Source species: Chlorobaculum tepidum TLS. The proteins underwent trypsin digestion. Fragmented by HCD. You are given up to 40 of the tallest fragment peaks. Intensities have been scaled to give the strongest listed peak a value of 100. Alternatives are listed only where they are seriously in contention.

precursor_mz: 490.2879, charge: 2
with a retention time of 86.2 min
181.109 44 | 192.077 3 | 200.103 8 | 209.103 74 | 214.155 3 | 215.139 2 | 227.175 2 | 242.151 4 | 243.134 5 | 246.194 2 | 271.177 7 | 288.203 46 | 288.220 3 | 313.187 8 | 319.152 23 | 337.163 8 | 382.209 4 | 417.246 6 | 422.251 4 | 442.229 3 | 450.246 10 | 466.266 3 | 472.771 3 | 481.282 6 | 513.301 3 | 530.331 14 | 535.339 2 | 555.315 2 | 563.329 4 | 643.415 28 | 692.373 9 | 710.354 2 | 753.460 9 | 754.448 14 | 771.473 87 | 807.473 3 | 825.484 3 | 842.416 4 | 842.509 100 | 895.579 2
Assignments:
288.203 → y2 +IR
417.246 → y3 +E
530.331 → y4 +L
643.415 → y5 +I
771.473 → y6 +Q
842.509 → y7 +A
209.103 → b2 +HA
337.163 → b3 +Q
450.246 → b4 +I
563.329 → b5 +L
692.373 → b6 +E
271.177 → y2-NH3
513.301 → y4-NH3
753.460 → y6-H2O
754.448 → y6-NH3
825.484 → y7-NH3
319.152 → b3-H2O
181.109 → a2
422.251 → a4
535.339 → a5
481.282 → prec-H2O²⁺
200.103 → AQ internal
214.155 → QI-CO internal
215.139 → LE-CO internal
227.175 → IL internal
242.151 → QI internal
243.134 → LE internal
313.187 → AQI internal
Likeliest peptide: HAQILEIR (0.99)
Modifications: none
Elemental formula: C43H74N14O12
Monoisotopic mass: 978.5611 Da
Mass error: +0.2 ppm
Explained intensity: 94%
Cleavages seen: 6 of 7
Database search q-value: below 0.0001
Measured neutral mass: 978.561 Da
Residues whose order the peaks leave open: I7-R8